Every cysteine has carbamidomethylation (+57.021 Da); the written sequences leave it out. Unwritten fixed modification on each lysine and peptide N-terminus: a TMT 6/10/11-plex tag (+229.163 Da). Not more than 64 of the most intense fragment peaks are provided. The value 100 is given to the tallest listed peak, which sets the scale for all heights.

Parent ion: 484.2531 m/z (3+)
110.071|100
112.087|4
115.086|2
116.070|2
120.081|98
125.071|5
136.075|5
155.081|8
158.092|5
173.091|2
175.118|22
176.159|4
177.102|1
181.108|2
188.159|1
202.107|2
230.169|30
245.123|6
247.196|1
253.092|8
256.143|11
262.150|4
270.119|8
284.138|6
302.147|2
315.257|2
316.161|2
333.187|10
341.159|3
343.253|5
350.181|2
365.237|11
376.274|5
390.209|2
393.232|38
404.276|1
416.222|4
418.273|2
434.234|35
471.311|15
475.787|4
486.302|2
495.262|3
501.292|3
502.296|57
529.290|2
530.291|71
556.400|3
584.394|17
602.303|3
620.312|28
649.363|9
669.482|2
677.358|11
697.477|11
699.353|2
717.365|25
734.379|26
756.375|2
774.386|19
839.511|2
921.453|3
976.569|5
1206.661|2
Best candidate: YHFGPWTASR [0.99]
PTMs: only the fixed ones | Precursor error: +1.3 ppm | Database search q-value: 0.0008 | Organism: Nematostella vectensis | Measured neutral mass: 1449.737 Da | Order not shown by the fragments: none
Annotated peaks: 110.07: imm. H; 112.09: imm. R-17; 120.08: imm. F; 136.08: imm. Y; 155.08: internal GP; 158.09: y1-17; 173.09: internal TA; 175.12: y1; 230.17: whole tag; 245.12: y2-17; 256.14: internal PW-28; 262.15: y2; 284.14: internal PW; 302.15: y5-17^2+; 316.16: y3-17; 333.19: y3; 341.16: internal GPW; 350.18: y6-18^2+; 365.24: a1; 393.23: b1; 416.22: b5^2+; 434.23: y4; 502.30: a2; 530.29: b2; 602.30: y5-18; 620.31: y5; 649.36: a3; 677.36: b3; 699.35: y6-18; 717.37: y6; 734.38: b4; 756.38: y7-18; 774.39: y7; 921.45: y8

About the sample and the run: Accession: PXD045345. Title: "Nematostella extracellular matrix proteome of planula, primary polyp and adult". The sample was taken from Nematostella vectensis. Sample details: material: decellularized mesoglea (extracellular matrix). Digestion enzyme: trypsin. Mass spectrometer: Q Exactive.